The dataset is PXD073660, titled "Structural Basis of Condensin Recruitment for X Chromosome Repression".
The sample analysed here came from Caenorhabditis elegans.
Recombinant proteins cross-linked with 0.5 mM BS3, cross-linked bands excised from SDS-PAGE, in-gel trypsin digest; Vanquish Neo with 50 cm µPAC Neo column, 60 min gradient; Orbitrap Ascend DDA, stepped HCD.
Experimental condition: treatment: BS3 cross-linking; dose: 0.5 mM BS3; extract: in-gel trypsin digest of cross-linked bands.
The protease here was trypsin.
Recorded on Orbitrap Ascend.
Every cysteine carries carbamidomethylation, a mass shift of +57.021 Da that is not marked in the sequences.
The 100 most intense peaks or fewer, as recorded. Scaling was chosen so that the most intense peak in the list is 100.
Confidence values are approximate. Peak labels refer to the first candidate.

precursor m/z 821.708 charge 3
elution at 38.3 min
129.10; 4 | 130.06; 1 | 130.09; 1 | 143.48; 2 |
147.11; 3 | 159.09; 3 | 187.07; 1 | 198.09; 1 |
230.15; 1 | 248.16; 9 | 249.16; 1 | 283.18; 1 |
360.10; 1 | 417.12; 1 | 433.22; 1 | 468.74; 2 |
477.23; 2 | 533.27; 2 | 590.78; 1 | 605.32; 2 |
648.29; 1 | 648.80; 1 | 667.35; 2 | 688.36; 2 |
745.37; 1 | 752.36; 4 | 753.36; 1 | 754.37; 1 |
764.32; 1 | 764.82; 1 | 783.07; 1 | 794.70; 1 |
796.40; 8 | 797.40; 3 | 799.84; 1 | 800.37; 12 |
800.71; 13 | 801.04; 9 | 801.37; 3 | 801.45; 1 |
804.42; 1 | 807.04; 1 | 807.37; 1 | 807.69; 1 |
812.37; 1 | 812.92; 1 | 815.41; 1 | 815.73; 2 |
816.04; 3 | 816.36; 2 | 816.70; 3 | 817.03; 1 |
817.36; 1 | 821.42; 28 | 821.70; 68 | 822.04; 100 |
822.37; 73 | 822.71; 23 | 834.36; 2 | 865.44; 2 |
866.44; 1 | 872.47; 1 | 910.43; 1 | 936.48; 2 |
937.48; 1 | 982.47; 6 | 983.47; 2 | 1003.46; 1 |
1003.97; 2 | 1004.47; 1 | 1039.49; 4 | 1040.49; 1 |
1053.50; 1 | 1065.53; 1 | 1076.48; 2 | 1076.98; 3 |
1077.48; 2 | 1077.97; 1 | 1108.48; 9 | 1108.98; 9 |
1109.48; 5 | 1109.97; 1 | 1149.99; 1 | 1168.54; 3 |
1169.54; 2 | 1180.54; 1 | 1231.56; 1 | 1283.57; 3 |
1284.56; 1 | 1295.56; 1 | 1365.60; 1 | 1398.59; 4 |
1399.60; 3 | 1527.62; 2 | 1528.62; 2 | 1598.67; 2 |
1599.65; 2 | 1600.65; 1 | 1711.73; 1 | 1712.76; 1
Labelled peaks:
y1-H2O	129.10
y1-NH3	130.09
y1	147.11
W immonium	159.09
int GE	187.07
b2	198.09
y2-H2O	230.15
y2	248.16
y2 iso1	249.16
a3	283.18
int EDD	360.10
int GEDD	417.12
y7++	433.22
y8++	468.74
y4	477.23
y9++	533.27
y10++	590.78
y5	605.32
y11++	648.29
y11++ iso1	648.80
b6	667.35
y6-CH4SO	688.36
y6	752.36
y6 iso1	753.36
y6 iso2	754.37
b13++	764.32
b13++ iso1	764.82
b7	796.40
b7 iso1	797.40
b14++	799.84
precursor-CH4SO+++	800.37
precursor-CH4SO+++ iso1	800.71
precursor-CH4SO+++ iso2	801.04
y7-CH4SO	801.45
precursor-NH3+++	816.04
precursor+++	821.70
precursor+++ iso1	822.04
precursor+++ iso2	822.37
precursor+++ iso3	822.71
y14++	834.36
y7	865.44
y7 iso1	866.44
y8	936.48
b8	982.47
b8 iso1	983.47
b9	1039.49
y9	1065.53
b19++	1108.48
b19++ iso1	1108.98
b19++ iso2	1109.48
b20-H2O++	1149.99
b10	1168.54
b10 iso1	1169.54
y10	1180.54
b11	1283.57
y11	1295.56
b12	1398.59
b12 iso1	1399.60
b13	1527.62
b13 iso1	1528.62
b14	1598.67
b15	1711.73
Ranked matches:
- (+26.02)-NGIRAEEWGEDDEAIM(+15.99)KNDTK - medium, 75%
Measured neutral mass: 2462.102 Da